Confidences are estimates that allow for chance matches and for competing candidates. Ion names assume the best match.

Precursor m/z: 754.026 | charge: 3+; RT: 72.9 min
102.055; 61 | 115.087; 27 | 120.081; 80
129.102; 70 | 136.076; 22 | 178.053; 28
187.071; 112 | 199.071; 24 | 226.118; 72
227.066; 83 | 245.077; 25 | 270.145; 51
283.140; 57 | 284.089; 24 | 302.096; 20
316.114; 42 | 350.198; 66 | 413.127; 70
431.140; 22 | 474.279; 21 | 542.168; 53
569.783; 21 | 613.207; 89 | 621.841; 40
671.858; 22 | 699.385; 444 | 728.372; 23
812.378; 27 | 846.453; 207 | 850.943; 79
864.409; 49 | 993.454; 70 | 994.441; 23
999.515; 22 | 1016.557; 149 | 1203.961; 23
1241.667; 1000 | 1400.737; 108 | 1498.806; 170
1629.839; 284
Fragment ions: y5 = 474.279 | y7 = 699.385 | y7^2+ = 350.198 | y8 = 846.453 | y10 = 1016.557 | y12 = 1241.667 | y13^2+ = 671.858 | y15 = 1498.806 | y16 = 1629.839 | y17^2+ = 850.943 | b2 = 245.077 | b3 = 302.096 | b4 = 431.140 | b2-18 = 227.066 | b3-18 = 284.089 | b4-18 = 413.127 | b5-18 = 542.168 | b6-18 = 613.207 | a1 = 102.055 | internal GE = 187.071 | internal PQ = 226.118 | internal PQG = 283.140 | internal GEE = 316.114 | immonium F = 120.081
Top candidate: EDGEEAMVGTPQGLFPQGGKGR (very strong)
Modified residues: none; Elemental formula: C95H150N28O34S; Calculated monoisotopic mass: 2259.0590 Da; Matched intensity: 84%; Bonds covered: 12 of 21; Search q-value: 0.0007; Source protein: Chromogranin-A (Chga, P26339); Protein's organism: Mus musculus; Order taken from the database: E1-D2, V8-G9, P11-Q12, G13-L14, P16-Q17, G18-R22

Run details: The biological material was derived from Mus musculus. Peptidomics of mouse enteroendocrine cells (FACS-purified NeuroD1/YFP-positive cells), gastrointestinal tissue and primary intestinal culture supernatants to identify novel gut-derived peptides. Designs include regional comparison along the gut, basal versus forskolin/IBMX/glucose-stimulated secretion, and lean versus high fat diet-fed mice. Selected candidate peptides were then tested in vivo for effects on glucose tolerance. The experiment did not involve protease digestion of the sample. What were the spectra measured on? Q Exactive.